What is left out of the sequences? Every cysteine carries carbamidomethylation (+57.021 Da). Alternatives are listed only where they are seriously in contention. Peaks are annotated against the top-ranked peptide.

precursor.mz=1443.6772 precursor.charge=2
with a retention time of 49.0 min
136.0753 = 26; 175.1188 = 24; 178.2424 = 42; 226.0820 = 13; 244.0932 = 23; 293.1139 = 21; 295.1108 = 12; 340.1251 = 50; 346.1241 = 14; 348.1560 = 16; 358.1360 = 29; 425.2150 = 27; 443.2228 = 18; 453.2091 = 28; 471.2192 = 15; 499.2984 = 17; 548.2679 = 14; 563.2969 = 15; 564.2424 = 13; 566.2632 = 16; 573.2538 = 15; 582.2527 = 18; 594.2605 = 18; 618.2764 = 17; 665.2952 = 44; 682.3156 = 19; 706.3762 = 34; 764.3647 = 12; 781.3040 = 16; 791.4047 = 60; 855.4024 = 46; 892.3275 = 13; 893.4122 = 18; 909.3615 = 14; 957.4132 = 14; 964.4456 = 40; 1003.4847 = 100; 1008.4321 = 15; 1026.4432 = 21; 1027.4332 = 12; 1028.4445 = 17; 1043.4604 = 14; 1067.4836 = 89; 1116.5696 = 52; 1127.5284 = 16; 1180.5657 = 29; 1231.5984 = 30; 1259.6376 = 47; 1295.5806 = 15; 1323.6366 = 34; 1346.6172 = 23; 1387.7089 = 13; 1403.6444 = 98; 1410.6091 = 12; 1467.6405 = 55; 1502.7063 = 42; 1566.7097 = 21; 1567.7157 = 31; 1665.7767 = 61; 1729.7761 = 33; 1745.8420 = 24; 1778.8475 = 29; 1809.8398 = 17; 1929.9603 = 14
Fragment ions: 136.0753 (immonium Y); 175.1188 (y1); 348.1560 (b3); 566.2632 (a5); 594.2605 (b5); 665.2952 (b6); 764.3647 (b7); 893.4122 (b8); 957.4132 (y7); 964.4456 (b9); 1028.4445 (y8); 1127.5284 (y9); 1259.6376 (y11-CH4SO); 1323.6366 (y11); 1346.6172 (b13-H2O); 1745.8420 (y16-CH4SO); 1809.8398 (y16); 1929.9603 (b19)
First choice: AEFM[+15.9949]VAVEALGETAQPVVATQNEYM[+15.9949]R
Assignment confidence: 0.90
PTMs: oxidation on M4 and oxidation on M25
Formula: C124H196N32O43S2
Precursor mass error: -6.1 ppm
Order not shown by the fragments: A1-F3, M4-V5, G11-Q15, P16-V17, T20-M25

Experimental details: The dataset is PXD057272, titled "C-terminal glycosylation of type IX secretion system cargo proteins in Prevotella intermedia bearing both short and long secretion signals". Species of origin: Prevotella intermedia ATCC 25611 = DSM 20706. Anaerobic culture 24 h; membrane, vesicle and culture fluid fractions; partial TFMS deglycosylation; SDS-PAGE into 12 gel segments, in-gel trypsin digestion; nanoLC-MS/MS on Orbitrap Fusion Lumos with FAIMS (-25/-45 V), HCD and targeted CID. Sample conditions: strain: ATCC 25611; medium: brain-heart infusion and tryptic soy broth with hemin, vitamin K and cysteine; time: 24 h growth. Digestion: trypsin. Spectra from Orbitrap Fusion Lumos.